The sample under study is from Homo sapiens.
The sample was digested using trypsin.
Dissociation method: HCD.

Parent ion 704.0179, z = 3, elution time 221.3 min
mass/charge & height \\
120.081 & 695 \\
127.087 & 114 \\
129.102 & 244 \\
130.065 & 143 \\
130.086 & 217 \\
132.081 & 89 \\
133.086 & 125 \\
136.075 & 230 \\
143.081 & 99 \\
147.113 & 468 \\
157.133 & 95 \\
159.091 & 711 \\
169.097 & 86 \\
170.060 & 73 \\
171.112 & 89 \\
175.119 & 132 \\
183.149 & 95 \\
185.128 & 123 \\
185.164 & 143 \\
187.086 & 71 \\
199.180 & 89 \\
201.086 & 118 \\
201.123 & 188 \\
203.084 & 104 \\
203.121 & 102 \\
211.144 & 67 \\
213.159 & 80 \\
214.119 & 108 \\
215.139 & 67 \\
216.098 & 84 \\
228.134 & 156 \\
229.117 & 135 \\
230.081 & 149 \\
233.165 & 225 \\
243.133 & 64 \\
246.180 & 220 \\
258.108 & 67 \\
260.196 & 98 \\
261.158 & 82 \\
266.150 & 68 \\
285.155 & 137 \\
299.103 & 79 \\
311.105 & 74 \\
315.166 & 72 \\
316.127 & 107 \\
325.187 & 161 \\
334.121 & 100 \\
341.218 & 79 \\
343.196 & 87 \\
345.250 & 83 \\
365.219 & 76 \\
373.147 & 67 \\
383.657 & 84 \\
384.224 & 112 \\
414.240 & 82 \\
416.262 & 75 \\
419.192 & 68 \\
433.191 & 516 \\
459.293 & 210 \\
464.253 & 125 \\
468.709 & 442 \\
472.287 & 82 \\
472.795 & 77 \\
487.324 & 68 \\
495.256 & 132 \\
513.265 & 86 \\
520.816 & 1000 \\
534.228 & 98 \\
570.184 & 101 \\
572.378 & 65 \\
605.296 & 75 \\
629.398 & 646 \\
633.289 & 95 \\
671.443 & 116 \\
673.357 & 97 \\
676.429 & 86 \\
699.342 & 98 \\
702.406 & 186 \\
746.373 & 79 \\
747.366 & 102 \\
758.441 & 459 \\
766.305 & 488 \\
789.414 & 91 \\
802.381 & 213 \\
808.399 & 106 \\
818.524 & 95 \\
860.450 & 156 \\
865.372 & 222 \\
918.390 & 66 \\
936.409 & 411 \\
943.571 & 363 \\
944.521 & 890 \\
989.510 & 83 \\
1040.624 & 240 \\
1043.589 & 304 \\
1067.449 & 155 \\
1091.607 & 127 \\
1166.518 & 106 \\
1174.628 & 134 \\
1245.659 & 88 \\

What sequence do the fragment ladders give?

The precursor sits at m/z 704.0179 with charge 3+, so the neutral mass is 2109.032 Da.

y ladder as read from the C-terminus, with water plus a proton (19.018) as the base:
y1 147.113: +128.095 = K
y2 246.180: +99.067 = V
y3 345.250: +99.070 = V
y4 459.293: +114.043 = N
y5 572.378: +113.085 = L/I
y6 629.398: +57.020 = G
y7 758.441: +129.043 = E
y8 944.521: +186.080 = W
y9 1043.589: +99.068 = V
y10 1174.628: +131.039 = M
y11 1245.659: +71.031 = A
Whole peptide (MH+) minus the last y ion: 864.38 = a gap that this step does not resolve

b ions, from the N-terminus, starting at a proton (1.007):
b2 311.105: +310.098 = a gap that fits M(+15.99) + Y (order open)
b? 570.184: +259.079 = a gap that this step does not resolve
b? 766.305: +196.121 = a gap that fits P + V (order open)
b? 865.372: +99.067 = V
b? 936.409: +71.037 = A
b? 1067.449: +131.040 = M
b? 1166.518: +99.069 = V

So far the sequence reads [gap 310.098][gap 259.079][gap 196.121]VAMVWEGLNVVK, with masses in place of the unread parts. L is written for L/I.

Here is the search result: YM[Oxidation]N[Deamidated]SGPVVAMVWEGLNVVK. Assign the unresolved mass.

310.098 Da is YM[Oxidation], whose residues add up to 310.099.
259.079 Da is N[Deamidated]SG, whose residues add up to 259.080.
196.121 Da is PV, whose residues add up to 196.121.
Calculated mass 2109.027 Da; observed 2109.032 Da.

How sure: very likely
Interpreted peaks:
y1-H2O: 129.102
y1-NH3: 130.086
immonium Y: 136.075
y1: 147.113
immonium W: 159.091
y2: 246.180
int(GLN): 285.155
b2: 311.105
y3: 345.250
int(WEG): 373.147
int(GLNV): 384.224
y4: 459.293
y8-NH3++: 464.253
b5: 570.184
y5: 572.378
y6: 629.398
y7: 758.441
b7: 766.305
b8: 865.372
b9-H2O: 918.390
b9: 936.409
y8: 944.521
y9: 1043.589
b10: 1067.449
b11: 1166.518
y10: 1174.628
y11: 1245.659